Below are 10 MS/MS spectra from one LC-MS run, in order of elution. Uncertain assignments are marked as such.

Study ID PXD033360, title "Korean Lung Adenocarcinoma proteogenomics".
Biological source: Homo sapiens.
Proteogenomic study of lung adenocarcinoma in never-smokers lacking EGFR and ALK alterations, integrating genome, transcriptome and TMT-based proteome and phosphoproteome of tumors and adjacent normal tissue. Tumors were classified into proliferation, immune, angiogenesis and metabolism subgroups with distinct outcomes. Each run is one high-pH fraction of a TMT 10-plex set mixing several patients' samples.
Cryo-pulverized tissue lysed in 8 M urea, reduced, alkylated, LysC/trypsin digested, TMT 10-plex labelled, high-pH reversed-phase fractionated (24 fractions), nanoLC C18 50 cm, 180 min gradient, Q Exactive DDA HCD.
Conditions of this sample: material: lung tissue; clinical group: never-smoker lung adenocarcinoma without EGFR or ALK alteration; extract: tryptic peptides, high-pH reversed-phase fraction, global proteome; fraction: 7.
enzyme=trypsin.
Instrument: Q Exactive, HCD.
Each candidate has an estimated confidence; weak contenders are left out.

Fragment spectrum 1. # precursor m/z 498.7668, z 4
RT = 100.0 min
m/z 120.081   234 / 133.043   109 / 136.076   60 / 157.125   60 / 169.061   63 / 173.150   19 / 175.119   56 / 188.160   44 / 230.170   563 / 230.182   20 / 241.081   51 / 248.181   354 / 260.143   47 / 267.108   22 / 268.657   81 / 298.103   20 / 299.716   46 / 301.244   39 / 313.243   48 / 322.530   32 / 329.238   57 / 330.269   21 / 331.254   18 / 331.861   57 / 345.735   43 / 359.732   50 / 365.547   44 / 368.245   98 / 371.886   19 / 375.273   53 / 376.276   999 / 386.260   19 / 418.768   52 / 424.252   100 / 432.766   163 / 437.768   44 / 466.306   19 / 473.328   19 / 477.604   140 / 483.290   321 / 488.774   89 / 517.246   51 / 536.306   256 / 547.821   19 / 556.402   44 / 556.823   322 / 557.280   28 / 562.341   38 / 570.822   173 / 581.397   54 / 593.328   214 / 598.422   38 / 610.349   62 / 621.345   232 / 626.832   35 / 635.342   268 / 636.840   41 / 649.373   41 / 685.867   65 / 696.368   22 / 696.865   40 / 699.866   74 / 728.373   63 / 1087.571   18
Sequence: (tmt)-VLRHEEFEEGC(cam)K(tmt) at M+1, 99%
Formula: C81[13C]8H141N21[15N]2O26S
Cleavages seen: 11 of 11
Fragment ions: 120.081 [Imm-F]; 133.043 [Imm-C(cam)]; 230.170 [tag ion]; 260.143 [y2-17^2]; 267.108 [int HE]; 268.657 [y2^2]; 299.716 [b3^2]; 301.244 [a1]; 329.238 [b1]; 331.861 [b6^3]; 359.732 [b4-17^2]; 368.245 [b4^2]; 376.276 [y1]; 424.252 [b5-17^2]; 432.766 [b5^2]; 488.774 [b6-17^2]; 517.246 [y10^3]; 536.306 [y2]; 570.822 [b7^2]; 581.397 [b3-17]; 593.328 [y3]; 598.422 [b3]; 626.832 [b8-17^2]; 635.342 [b8^2]; 699.866 [b9^2]; 728.373 [b10^2]

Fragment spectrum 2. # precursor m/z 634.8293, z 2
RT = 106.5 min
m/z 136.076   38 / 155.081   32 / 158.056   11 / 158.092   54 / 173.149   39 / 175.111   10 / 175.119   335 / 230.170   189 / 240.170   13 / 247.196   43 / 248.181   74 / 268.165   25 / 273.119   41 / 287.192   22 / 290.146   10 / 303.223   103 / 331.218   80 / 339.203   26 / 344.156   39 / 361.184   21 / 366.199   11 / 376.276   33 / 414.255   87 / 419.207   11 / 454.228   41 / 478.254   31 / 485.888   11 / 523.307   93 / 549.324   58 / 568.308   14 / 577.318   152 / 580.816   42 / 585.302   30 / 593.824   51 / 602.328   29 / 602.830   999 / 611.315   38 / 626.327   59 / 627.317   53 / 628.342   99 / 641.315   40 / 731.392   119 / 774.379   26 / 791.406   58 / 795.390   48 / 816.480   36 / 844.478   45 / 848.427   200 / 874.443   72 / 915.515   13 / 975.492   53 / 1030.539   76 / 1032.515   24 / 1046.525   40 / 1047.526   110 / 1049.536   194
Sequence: (tmt)-TM(ox)YPGIADR, 99%
Formula: C52[13C]4H90N13[15N]O17S
Cleavages seen: 7 of 8
Fragment ions: 136.076 [Imm-Y]; 158.092 [y1-17]; 175.119 [y1]; 230.170 [tag ion]; 268.165 [int PGI]; 273.119 [y2-17]; 290.146 [y2]; 303.223 [a1]; 331.218 [b1]; 339.203 [int PGIA]; 344.156 [y3-17]; 361.184 [y3]; 414.255 [b2-64]; 454.228 [int PGIAD]; 478.254 [b2]; 577.318 [b3-64]; 602.830 [precursor-64^2]; 611.315 [y6-17]; 628.342 [y6]; 641.315 [b3]; 731.392 [b5-64]; 774.379 [y7-17]; 791.406 [y7]; 795.390 [b5]; 844.478 [b6-64]; 874.443 [y8-64]; 915.515 [b7-64]; 1030.539 [b8-64]

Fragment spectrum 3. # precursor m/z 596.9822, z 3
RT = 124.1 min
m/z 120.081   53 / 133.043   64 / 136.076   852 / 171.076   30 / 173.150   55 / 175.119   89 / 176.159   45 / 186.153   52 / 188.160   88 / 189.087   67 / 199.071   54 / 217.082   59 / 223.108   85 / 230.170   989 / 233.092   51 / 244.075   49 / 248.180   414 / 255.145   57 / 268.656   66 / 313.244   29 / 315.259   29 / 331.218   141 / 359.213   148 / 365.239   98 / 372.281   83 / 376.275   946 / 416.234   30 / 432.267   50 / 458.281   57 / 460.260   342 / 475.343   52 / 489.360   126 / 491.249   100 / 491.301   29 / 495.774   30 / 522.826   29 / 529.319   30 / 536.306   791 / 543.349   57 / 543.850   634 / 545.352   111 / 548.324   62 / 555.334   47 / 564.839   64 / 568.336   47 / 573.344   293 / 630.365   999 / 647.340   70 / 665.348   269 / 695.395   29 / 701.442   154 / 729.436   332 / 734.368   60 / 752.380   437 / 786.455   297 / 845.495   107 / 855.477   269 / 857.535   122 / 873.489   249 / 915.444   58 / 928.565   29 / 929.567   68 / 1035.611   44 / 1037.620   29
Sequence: (tmt)-ETIGVGSYSEC(cam)K(tmt) at M+1, 99%
Formula: C71[13C]8H128N16[15N]2O26S
Cleavages seen: 11 of 11
Protein: Ribosomal protein S6 kinase alpha-1 (RPS6KA1, Q15418)
Fragment ions: 133.043 [Imm-C(cam)]; 136.076 [Imm-Y]; 189.087 [int SE-28]; 199.071 [int SE-18]; 217.082 [int SE]; 230.170 [tag ion]; 268.656 [y2^2]; 331.218 [a1]; 359.213 [b1]; 376.275 [y1]; 432.267 [a2]; 460.260 [b2]; 536.306 [y2]; 545.352 [a3]; 555.334 [b3-18]; 573.344 [b3]; 630.365 [b4]; 647.340 [y3-18]; 665.348 [y3]; 701.442 [a5]; 729.436 [b5]; 734.368 [y4-18]; 752.380 [y4]; 786.455 [b6]; 845.495 [a7]; 855.477 [b7-18]; 873.489 [b7]; 915.444 [y5]

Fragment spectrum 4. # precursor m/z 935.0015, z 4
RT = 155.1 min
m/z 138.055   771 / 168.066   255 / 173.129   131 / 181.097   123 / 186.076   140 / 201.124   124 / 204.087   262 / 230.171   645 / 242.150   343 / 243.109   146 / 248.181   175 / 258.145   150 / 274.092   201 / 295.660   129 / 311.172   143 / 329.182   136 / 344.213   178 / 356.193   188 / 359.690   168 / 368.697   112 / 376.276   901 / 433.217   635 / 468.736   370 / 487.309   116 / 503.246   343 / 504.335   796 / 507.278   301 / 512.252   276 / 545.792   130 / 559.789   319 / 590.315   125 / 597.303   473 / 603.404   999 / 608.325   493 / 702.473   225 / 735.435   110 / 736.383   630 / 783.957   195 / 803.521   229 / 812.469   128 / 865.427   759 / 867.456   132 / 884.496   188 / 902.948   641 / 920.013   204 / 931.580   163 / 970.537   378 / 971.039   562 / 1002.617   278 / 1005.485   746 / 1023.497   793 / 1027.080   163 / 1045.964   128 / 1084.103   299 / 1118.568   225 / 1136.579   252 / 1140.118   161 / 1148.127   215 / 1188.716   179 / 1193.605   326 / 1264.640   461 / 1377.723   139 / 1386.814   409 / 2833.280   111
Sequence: (tmt)-NYTQEASLGALQNLTAGSGPM(ox)PTSVAQTVVQK(tmt) at M+1, 65% / (tmt)-NYTQEASLGALQNLTAGSGP(ox)MPTSVAQTVVQK(tmt) at M+1, 15% / (tmt)-NYTQEASLGALQN(deam)LTAGSGPM(ox)PTSVAQTVVQK(tmt), 5%
Protein: Plakophilin-2 (PKP2, Q99959)
Fragment ions for the first candidate: 173.129 [int SL-28]; 201.124 [int SL]; 230.171 [tag ion]; 242.150 [int LQ]; 243.109 [int QN]; 258.145 [int SLG]; 311.172 [int NLT-18]; 329.182 [int NLT]; 344.213 [b1]; 356.193 [int LQN]; 376.276 [y1]; 487.309 [y2-17]; 504.335 [y2]; 507.278 [b2]; 590.315 [b3-18]; 603.404 [y3]; 608.325 [b3]; 702.473 [y4]; 736.383 [b4]; 803.521 [y5]; 865.427 [b5]; 931.580 [y6]; 1002.617 [y7]; 1005.485 [b7-18]; 1023.497 [b7]; 1118.568 [b8-18]; 1136.579 [b8]; 1188.716 [y9]; 1193.605 [b9]; 1264.640 [b10]; 1377.723 [b11]; 1386.814 [y11]

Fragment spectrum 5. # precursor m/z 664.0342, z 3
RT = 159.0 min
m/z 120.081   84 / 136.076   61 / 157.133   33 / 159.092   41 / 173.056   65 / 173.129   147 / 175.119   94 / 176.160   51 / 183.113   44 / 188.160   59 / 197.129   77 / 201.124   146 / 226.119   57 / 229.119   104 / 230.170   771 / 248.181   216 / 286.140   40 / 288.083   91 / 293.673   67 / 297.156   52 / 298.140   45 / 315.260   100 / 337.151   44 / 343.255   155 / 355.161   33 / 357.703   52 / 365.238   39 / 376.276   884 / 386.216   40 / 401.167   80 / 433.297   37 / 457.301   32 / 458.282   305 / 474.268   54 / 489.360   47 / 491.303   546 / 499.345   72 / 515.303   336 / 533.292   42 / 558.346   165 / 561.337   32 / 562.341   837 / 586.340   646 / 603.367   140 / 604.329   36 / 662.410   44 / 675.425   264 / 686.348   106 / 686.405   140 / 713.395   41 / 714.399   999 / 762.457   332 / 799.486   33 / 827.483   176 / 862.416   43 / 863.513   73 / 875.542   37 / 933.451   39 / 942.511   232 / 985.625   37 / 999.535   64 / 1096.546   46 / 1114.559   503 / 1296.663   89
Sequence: (tmt)-LDGAQLDGDLSLADK(tmt) at M+1, 99%
Formula: C80[13C]8H147N19[15N]2O30
Cleavages seen: 14 of 14
Protein: Protein AHNAK2 (AHNAK2, Q8IVF2)
Fragment ions: 173.056 [int DG]; 173.129 [int LS-28]; 183.113 [int LS-18]; 201.124 [int LS]; 229.119 [int LD]; 230.170 [tag ion]; 286.140 [int LDG]; 288.083 [int DGD]; 315.260 [a1]; 343.255 [b1]; 376.276 [y1]; 401.167 [int LDGD]; 458.282 [b2]; 491.303 [y2]; 515.303 [b3]; 558.346 [a4]; 562.341 [y3]; 586.340 [b4]; 675.425 [y4]; 686.405 [a5]; 714.399 [b5]; 762.457 [y5]; 799.486 [a6]; 827.483 [b6]; 875.542 [y6]; 942.511 [b7]; 999.535 [b8]; 1096.546 [b9-18]; 1114.559 [b9]; 1296.663 [b11-18]

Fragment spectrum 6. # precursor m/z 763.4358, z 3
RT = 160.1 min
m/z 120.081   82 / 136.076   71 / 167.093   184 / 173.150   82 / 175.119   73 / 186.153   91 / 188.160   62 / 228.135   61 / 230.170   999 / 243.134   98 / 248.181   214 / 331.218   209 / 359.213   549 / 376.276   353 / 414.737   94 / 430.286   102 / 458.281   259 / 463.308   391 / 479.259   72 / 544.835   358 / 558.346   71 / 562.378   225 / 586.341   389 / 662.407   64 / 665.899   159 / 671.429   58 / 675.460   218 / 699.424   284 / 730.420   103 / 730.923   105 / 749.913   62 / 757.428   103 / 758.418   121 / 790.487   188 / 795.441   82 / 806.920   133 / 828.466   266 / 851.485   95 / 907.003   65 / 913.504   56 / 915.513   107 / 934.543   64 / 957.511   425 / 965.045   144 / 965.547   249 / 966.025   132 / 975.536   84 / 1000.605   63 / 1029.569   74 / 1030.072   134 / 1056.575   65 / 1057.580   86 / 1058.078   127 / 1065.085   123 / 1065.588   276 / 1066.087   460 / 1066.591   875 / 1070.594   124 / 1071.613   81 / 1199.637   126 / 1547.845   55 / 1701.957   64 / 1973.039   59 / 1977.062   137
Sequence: (tmt)-EVQLEELEAARDLVSK(tmt) at M+1, 99%
Formula: C94[13C]8H173N23[15N]2O33
Cleavages seen: 13 of 15
Protein: Galactokinase (GALK1, P51570)
Fragment ions: 228.135 [int VQ]; 230.170 [tag ion]; 243.134 [int LE]; 331.218 [a1]; 359.213 [b1]; 376.276 [y1]; 430.286 [a2]; 458.281 [b2]; 463.308 [y2]; 544.835 [y8^2]; 558.346 [a3]; 562.378 [y3]; 586.341 [b3]; 665.899 [y10^2]; 671.429 [a4]; 675.460 [y4]; 699.424 [b4]; 730.420 [y11^2]; 730.923 [y11^2 13C]; 757.428 [precursor-17^3]; 790.487 [y5]; 806.920 [b12^2]; 828.466 [b5]; 851.485 [y13^2]; 907.003 [y14-17^2]; 915.513 [y14^2]; 957.511 [b6]; 965.045 [y15^2]; 965.547 [y15^2 13C]; 1000.605 [y7-17]; 1070.594 [b7]; 1199.637 [b8]; 1701.957 [y13]

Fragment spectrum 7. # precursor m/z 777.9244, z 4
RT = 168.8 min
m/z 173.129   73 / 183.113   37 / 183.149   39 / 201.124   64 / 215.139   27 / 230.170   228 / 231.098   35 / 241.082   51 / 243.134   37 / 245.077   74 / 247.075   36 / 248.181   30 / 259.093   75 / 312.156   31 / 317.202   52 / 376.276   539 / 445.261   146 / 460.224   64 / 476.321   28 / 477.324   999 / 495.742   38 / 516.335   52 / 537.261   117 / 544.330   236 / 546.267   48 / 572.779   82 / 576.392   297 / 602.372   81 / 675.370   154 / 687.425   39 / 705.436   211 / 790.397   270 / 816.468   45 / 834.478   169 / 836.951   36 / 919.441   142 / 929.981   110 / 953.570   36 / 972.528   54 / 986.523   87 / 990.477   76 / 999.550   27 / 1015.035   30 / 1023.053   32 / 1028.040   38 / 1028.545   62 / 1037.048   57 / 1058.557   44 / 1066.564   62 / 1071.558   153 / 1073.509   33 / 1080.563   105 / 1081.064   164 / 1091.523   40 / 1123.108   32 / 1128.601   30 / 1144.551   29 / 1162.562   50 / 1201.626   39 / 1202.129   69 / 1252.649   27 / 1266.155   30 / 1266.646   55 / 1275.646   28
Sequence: (tmt)-SQVMDEATALQLREGLTSIEEVTK(tmt) at M+2, 99%
Formula: C127[13C]8H230N32[15N]2O46S
Cleavages seen: 20 of 23
Protein: Plectin (PLEC, Q15149)
Fragment ions: 173.129 [int SI-28]; 183.113 [int SI-18]; 201.124 [int SI]; 215.139 [int LT]; 230.170 [tag ion]; 231.098 [int EE-28]; 241.082 [int EE-18]; 243.134 [int IE]; 245.077 [int DE]; 247.075 [int MD]; 259.093 [int EE]; 317.202 [b1]; 376.276 [y1]; 445.261 [b2]; 477.324 [y2]; 516.335 [a3]; 544.330 [b3]; 576.392 [y3]; 675.370 [b4]; 687.425 [y4-18]; 705.436 [y4]; 790.397 [b5]; 816.468 [y5-18]; 834.478 [y5]; 836.951 [b13^2]; 919.441 [b6]; 929.981 [b15^2]; 986.523 [b16^2]; 990.477 [b7]; 1028.040 [b17-18^2]; 1028.545 [b17-18^2 13C]; 1037.048 [b17^2]; 1071.558 [b18-18^2]; 1073.509 [b8-18]; 1080.563 [b18^2]; 1081.064 [b18^2 13C]; 1091.523 [b8]; 1128.601 [b19-17^2]; 1144.551 [b9-18]; 1162.562 [b9]; 1201.626 [b20^2]; 1202.129 [b20^2 13C]; 1266.155 [b21^2]; 1266.646 [b21^2 13C]; 1275.646 [b10]

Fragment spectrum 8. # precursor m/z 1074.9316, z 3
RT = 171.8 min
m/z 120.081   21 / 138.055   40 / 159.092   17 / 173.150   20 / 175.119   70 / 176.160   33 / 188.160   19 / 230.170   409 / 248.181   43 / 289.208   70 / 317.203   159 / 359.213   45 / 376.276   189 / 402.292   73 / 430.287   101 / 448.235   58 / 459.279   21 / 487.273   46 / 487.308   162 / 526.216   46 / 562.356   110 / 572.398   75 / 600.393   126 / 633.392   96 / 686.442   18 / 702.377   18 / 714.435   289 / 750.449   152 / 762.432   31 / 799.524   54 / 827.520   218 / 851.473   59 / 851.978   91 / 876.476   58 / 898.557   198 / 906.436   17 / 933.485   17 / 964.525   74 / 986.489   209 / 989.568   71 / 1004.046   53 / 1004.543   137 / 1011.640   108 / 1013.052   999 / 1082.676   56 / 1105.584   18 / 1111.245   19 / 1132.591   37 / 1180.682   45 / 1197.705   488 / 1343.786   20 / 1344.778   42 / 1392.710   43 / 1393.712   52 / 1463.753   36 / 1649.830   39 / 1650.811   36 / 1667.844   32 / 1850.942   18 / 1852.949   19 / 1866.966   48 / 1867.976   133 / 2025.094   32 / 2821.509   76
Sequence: (tmt)-SLGLNLALADPPESDRLQILNEAWK(tmt) at M+1, 99%
Formula: C139[13C]8H239N35[15N]2O43
Cleavages seen: 20 of 24
Protein: VPS35 endosomal protein-sorting factor-like (VPS35L, Q7Z3J2)
Fragment ions: 159.092 [Imm-W]; 230.170 [tag ion]; 289.208 [a1]; 317.203 [b1]; 376.276 [y1]; 402.292 [a2]; 430.287 [b2]; 487.308 [b3]; 526.216 [int PPESD]; 562.356 [y2]; 572.398 [a4]; 600.393 [b4]; 633.392 [y3]; 686.442 [a5]; 714.435 [b5]; 750.449 [y10^2]; 762.432 [y4]; 799.524 [a6]; 827.520 [b6]; 851.473 [y12^2]; 851.978 [y12^2 13C]; 876.476 [y5]; 898.557 [b7]; 964.525 [y14^2]; 989.568 [y6]; 1004.046 [y15-18^2]; 1004.543 [y15-17^2]; 1011.640 [b8]; 1013.052 [y15^2]; 1082.676 [b9]; 1180.682 [b10-17]; 1197.705 [b10]; 1343.786 [y9]; 1344.778 [y9 13C]; 2025.094 [y15]

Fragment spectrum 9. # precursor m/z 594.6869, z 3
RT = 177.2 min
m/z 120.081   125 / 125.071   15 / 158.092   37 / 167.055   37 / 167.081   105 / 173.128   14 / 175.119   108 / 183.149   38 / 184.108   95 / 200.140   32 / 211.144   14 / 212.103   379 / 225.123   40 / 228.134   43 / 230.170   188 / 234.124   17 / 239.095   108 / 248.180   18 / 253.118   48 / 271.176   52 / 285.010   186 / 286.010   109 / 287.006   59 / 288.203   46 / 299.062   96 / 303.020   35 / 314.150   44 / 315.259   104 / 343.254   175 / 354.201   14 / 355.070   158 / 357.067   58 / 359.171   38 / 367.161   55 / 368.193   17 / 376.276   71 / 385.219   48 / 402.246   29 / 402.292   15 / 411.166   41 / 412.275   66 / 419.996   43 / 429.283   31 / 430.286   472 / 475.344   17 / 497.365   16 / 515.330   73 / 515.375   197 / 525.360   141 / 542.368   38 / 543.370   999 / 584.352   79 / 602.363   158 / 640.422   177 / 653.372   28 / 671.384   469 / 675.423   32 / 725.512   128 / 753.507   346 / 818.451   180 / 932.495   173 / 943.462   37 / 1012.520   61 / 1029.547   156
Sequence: (tmt)-ISLPLPNFS(-h2o)SLNLR, 70% / (tmt)-ISLPLPNFSS(-h2o)LNLR, 15%
Localization is not certain.
Protein: Vimentin (VIM, P08670)
Fragment ions for the first candidate: 120.081 [Imm-F]; 158.092 [y1-17]; 175.119 [y1]; 183.149 [int LP-28]; 184.108 [int PN-28]; 200.140 [int LN-28]; 211.144 [int LP]; 212.103 [int PN]; 228.134 [int LN]; 230.170 [tag ion]; 271.176 [y2-17]; 288.203 [y2]; 315.259 [a1]; 343.254 [b1]; 359.171 [int PNF]; 385.219 [y3-17]; 402.246 [y3]; 402.292 [a2]; 412.275 [b2-18]; 430.286 [b2]; 515.330 [y4]; 515.375 [a3]; 525.360 [b3-18]; 543.370 [b3]; 584.352 [y5-18]; 602.363 [y5]; 640.422 [b4]; 653.372 [y6-18]; 671.384 [y6]; 725.512 [a5]; 753.507 [b5]; 818.451 [y7]; 932.495 [y8]; 1012.520 [y9-17]; 1029.547 [y9]

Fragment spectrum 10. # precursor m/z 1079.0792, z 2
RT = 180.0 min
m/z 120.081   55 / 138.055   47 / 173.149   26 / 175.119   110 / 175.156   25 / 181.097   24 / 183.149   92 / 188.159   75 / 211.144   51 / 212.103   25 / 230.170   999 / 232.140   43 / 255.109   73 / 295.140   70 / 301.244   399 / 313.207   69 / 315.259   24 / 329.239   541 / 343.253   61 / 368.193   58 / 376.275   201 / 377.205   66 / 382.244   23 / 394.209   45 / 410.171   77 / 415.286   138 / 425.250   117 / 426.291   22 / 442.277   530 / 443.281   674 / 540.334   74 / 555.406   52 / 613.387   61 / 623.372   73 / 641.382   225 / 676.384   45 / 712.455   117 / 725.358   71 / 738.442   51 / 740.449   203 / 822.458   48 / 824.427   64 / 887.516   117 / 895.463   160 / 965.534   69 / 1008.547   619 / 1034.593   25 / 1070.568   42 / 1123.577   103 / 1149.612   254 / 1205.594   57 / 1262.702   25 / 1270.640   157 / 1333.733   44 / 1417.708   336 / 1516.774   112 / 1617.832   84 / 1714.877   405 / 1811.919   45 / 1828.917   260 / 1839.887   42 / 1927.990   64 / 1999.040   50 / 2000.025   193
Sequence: (tmt)-VNPTVFFDIAVD(-h2o)GEPLGR, 60% / (tmt)-VNPTVFFDIAVDGE(-h2o)PLGR, 25%
Localization is not certain.
Protein: Peptidyl-prolyl cis-trans isomerase A (PPIA, P62937)
Fragment ions for the first candidate: 120.081 [Imm-F]; 175.119 [y1]; 183.149 [int PL-28]; 211.144 [int PL]; 212.103 [int NP]; 230.170 [tag ion]; 232.140 [y2]; 301.244 [a1]; 329.239 [b1]; 410.171 [int FFD]; 415.286 [a2]; 425.250 [y4-17]; 442.277 [y4]; 443.281 [b2]; 540.334 [b3]; 613.387 [a4]; 623.372 [b4-18]; 641.382 [b4]; 712.455 [a5]; 725.358 [y7]; 740.449 [b5]; 824.427 [y8]; 887.516 [b6]; 895.463 [y9]; 1008.547 [y10]; 1034.593 [b7]; 1070.568 [precursor-17^2]; 1123.577 [y11]; 1149.612 [b8]; 1262.702 [b9]; 1270.640 [y12]; 1333.733 [b10]; 1417.708 [y13]; 1516.774 [y14]; 1617.832 [y15]; 1714.877 [y16]; 1828.917 [y17]